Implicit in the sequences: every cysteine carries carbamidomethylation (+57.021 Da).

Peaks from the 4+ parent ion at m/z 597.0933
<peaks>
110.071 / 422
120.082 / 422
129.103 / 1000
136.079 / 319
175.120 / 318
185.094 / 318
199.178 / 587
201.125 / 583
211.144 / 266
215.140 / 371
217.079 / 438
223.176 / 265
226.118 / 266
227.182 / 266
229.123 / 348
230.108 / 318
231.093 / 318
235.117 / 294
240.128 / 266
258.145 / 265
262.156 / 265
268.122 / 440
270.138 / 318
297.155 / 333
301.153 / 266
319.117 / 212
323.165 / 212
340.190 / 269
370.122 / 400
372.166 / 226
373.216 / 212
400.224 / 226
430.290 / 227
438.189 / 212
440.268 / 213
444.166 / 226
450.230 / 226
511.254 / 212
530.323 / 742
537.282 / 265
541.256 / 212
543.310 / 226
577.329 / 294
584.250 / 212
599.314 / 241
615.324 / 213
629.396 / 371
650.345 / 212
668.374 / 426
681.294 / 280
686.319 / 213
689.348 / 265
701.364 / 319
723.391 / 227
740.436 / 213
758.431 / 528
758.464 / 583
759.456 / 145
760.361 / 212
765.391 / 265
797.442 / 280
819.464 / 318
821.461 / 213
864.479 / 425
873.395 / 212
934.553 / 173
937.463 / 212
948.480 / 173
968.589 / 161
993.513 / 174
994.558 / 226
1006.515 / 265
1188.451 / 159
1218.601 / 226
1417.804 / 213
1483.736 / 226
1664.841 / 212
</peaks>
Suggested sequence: KPLVDDPVEKPAQPIEVLLER - 0.90
Modified residues: none; Elemental formula: C108H181N27O33; Precursor error: +5.3 ppm; Explained intensity: 19%; Cleavages seen: 8 of 20; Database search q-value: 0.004; Source protein: Vinexin (Sorbs3, Q9R1Z8); Precursor neutral mass: 2384.344 Da; Order not fixed by the main ion series: K1-D6, P7-V8, K10-Q13, P14-I15, L18-E20
Fragment annotation: y1 = 175.120, b4-NH3 2+ = 211.144, y3-NH3 = 400.224, y4 = 530.323, b15 3+ = 543.310, y5 = 629.396, b6-H2O = 650.345, b6 = 668.374, y6-H2O = 740.436, y6 = 758.431, b8 = 864.479, y8 = 968.589, b9 = 993.513

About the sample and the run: The sample derives from Mus musculus. Conditions of this sample: material: testis; genotype: PRSS37-EGFP knock-in heterozygous; extract: anti-GFP immunoprecipitation. Protein digestion was performed with trypsin. For these measurements the instrument was TripleTOF 5600.